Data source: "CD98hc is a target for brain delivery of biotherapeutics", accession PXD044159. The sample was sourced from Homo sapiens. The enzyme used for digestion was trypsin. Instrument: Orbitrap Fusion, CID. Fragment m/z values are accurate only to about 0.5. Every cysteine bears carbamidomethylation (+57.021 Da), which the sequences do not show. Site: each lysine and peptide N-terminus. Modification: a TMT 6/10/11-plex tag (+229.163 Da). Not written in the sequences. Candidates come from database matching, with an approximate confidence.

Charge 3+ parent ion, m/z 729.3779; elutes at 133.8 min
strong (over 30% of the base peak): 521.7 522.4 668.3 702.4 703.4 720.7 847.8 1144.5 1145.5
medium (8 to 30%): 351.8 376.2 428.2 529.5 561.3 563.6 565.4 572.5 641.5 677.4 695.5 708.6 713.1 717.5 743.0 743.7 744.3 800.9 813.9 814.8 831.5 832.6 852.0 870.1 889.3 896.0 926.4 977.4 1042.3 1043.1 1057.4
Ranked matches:
* YFEIQFSPGGEPDGGK (90%)
Calculated monoisotopic mass: 2185.1097 Da; Precursor error: +1.0 ppm; Intensity explained: 25%; Cleavages seen: 5 of 15; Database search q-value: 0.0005; Protein: Unconventional myosin-Ie (MYO1E, Q12965); Protein's organism: Homo sapiens; Precursor neutral mass: 2185.112 Da; Residues the ladder does not order: Y1-F6, P8-G10, P12-G15
Assignments: y(5)++ 351.8 | y(1) 376.2 | y(9)++ 521.7 | y(10)++ 565.4 | y(5) 702.4 | b(11)++ 743.0 | y(6) 831.5 | b(6) 1057.4 | b(7) 1144.5